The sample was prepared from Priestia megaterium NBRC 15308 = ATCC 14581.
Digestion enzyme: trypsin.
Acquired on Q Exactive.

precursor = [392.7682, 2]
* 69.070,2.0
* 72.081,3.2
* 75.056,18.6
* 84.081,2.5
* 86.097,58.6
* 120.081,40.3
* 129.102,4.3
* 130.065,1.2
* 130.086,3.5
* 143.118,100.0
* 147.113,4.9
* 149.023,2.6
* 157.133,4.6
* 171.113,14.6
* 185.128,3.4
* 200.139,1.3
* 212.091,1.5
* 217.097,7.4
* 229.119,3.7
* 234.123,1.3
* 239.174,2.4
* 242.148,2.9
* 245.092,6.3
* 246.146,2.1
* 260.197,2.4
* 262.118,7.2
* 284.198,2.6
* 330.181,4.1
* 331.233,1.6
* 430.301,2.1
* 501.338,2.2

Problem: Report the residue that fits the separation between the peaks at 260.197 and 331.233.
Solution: The distance between the peaks is 71.036, which fits the residue mass of alanine (A), 71.037.

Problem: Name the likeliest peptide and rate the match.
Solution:
1. GILAVAIK, probability 0.99

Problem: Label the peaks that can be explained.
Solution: 72.081: imm. V, 84.081: imm. K-NH3, 86.097: imm. L/I, 129.102: y1-H2O, 130.086: y1-NH3, 143.118: a2, 147.113: y1, 157.133: LA-CO internal, 171.113: b2, 185.128: LA internal, 242.148: AVA internal, 260.197: y2, 284.198: b3, 331.233: y3, 430.301: y4, 501.338: y5

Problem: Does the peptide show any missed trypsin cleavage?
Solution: No.

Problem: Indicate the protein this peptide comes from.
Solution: DNA-directed RNA polymerase subunit beta' (rpoC, A0A0B6AHY8), residues 823 to 830.